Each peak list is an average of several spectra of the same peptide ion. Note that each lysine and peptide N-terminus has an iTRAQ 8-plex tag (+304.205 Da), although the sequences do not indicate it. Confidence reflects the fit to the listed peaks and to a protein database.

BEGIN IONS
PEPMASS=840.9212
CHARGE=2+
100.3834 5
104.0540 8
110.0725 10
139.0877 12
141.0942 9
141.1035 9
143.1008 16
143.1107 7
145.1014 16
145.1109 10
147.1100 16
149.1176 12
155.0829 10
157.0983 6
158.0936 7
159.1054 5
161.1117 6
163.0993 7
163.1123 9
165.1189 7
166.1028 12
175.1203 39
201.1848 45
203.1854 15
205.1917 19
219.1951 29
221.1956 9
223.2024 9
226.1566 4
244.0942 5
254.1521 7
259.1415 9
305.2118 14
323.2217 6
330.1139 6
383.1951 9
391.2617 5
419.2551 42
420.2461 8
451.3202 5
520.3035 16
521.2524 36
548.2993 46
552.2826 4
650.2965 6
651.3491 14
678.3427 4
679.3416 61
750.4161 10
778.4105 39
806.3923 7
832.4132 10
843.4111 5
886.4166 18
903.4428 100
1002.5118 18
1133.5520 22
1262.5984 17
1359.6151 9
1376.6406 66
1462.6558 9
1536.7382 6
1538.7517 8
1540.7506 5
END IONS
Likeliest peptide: NEMVPGVEGGMTR (0.99)
Molecular formula: C62[13C]7H117N20[15N]O23S2
Bonds covered: 8 of 12
Protein: Aconitate hydratase A (acnA, P25516)
Residues: 728-740
Interpreted peaks:
m/z 104.0540: immonium M
m/z 155.0829: int. PG
m/z 157.0983: int. GV
m/z 158.0936: y1-NH3
m/z 175.1203: y1
m/z 244.0942: int. EGG
m/z 254.1521: int. VPG
m/z 259.1415: y2-NH3
m/z 305.2118: intact tag
m/z 383.1951: int. PGVE
m/z 391.2617: a1
m/z 419.2551: b1
m/z 520.3035: a2
m/z 521.2524: y5
m/z 548.2993: b2
m/z 650.2965: y6
m/z 651.3491: a3
m/z 679.3416: b3
m/z 750.4161: a4
m/z 778.4105: b4
m/z 806.3923: y8
m/z 832.4132: p-NH3++
m/z 886.4166: y9-NH3
m/z 903.4428: y9
m/z 1002.5118: y10
m/z 1133.5520: y11
m/z 1262.5984: y12

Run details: Source organism: Escherichia coli. Fragment ions were generated by HCD.